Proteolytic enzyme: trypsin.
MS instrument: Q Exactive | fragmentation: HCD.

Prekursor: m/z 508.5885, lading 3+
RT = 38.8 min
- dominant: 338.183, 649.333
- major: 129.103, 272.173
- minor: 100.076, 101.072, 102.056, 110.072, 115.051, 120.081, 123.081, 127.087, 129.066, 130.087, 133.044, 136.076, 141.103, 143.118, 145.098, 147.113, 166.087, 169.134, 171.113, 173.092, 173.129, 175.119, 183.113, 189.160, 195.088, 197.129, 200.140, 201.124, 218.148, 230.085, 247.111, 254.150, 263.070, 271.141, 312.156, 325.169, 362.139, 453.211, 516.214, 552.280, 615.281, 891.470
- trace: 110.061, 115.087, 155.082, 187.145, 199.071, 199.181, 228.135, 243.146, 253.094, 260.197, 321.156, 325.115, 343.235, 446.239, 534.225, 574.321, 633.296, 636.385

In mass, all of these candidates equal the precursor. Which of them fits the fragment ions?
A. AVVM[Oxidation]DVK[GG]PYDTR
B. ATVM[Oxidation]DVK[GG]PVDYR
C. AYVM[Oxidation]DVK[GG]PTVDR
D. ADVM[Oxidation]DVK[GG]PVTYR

B

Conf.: very strong
What each peak is: y1 175.119 | y2 338.183 | y3 453.211 | y4 552.280 | y5 649.333 | y5++ 325.169 | y6 891.470 | y6++ 446.239 | b2 173.092 | b5 534.225 | b6 633.296 | y2-NH3 321.156 | b2-H2O 155.082 | b3-H2O 254.150 | b5-H2O 516.214 | b6-H2O 615.281 | a2 145.098 | internal PV-CO 169.134 | internal TV-CO 173.129 | internal TV-H2O 183.113 | internal PV 197.129 | internal TV 201.124 | internal VM[Oxidation] 247.111 | internal M[Oxidation]D 263.070 | internal PVD 312.156 | internal VM[Oxidation]D 362.139 | Imm-Y 136.076